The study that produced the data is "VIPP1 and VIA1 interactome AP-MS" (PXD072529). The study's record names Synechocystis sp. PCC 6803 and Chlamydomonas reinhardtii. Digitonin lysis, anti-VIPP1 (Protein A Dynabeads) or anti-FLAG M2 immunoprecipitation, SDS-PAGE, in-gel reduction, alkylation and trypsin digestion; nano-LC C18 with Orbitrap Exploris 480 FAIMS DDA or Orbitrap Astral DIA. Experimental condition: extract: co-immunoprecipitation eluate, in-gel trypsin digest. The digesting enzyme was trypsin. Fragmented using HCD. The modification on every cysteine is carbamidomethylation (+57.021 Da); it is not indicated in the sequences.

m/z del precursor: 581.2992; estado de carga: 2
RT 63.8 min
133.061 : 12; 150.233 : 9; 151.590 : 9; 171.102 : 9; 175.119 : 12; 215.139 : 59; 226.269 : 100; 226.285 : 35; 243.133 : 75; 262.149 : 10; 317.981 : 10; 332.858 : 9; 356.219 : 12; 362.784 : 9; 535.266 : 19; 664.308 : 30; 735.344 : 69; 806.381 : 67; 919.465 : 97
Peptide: LELAAECLSR 99%
Molecular formula: C48H84N14O17S; Monoisotopic mass: 1160.5860 Da; Matched intensity: 69%; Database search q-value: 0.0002; Protein: Coatomer subunit beta' (CHLRE_02g118500v5, A8JGS8); Taxon: Chlamydomonas reinhardtii; Observed mass: 1160.584 Da; Stretches of unproven order: L1-E2, C7-L8
Annotation: {"y1": 175.119, "a2": 215.139, "b2": 243.133, "y2": 262.149, "b3": 356.219, "y4": 535.266, "y5": 664.308, "y6": 735.344, "y7": 806.381, "y8": 919.465}